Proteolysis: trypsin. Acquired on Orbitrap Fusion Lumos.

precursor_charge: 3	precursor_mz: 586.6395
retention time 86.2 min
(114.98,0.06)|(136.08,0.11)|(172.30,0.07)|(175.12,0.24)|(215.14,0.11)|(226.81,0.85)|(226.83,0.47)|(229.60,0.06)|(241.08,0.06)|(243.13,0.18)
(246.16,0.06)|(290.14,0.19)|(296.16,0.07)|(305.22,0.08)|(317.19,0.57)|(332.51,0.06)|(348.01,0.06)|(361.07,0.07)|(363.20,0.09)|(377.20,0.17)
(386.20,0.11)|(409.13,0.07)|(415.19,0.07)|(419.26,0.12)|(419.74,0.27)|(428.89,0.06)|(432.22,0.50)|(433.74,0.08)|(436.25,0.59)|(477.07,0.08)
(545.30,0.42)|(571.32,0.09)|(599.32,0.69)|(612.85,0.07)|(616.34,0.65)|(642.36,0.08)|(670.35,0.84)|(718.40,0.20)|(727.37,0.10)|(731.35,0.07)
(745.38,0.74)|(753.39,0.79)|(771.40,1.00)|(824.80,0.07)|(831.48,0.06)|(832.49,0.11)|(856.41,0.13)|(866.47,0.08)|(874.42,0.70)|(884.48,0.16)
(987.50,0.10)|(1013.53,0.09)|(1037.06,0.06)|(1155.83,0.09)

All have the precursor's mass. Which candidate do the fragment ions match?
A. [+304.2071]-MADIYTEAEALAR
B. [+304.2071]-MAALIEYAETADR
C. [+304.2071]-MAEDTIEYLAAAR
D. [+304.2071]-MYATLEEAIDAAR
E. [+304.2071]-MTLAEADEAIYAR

D

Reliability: 0.99
Explained peaks: 771.40 [b4]; 670.35 [b3]; 753.39 [b4-H2O]; 745.38 [y7]; 874.42 [y8]; 599.32 [b2]; 616.34 [y6]; 436.25 [b1]; 317.19 [y3]; 432.22 [y4]; 545.30 [y5]; 175.12 [y1]; 243.13 [int(LE)]; 884.48 [b5]; 856.41 [y8-H2O]; 215.14 [int(TL)]; 136.08 [Y immonium]; 987.50 [y9]; 727.37 [y7-H2O]; 1013.53 [b6]; 571.32 [a2]; 866.47 [b5-H2O]; 305.22 [intact tag]; 642.36 [a3]; 415.19 [y4-NH3]; 246.16 [y2]